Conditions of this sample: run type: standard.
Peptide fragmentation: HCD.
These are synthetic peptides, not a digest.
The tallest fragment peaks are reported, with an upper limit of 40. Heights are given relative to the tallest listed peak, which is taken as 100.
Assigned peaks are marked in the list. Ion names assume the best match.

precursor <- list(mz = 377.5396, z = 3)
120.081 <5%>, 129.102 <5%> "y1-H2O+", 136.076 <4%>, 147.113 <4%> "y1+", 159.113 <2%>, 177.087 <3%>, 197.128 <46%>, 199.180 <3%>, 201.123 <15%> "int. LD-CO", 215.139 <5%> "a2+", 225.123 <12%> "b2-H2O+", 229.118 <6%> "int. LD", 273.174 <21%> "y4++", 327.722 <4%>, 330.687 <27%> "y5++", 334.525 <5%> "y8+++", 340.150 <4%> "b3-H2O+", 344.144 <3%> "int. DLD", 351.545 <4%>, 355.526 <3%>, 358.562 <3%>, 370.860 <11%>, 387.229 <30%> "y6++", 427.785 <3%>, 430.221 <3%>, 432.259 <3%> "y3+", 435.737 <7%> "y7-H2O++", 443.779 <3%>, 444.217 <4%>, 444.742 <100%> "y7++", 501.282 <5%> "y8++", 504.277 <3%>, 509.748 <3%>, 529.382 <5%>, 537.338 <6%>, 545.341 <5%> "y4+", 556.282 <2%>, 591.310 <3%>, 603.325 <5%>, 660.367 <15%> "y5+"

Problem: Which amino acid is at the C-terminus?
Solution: Lysine, written K.

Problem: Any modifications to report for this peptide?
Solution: None.

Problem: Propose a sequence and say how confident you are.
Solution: ELDLDLREK (99%)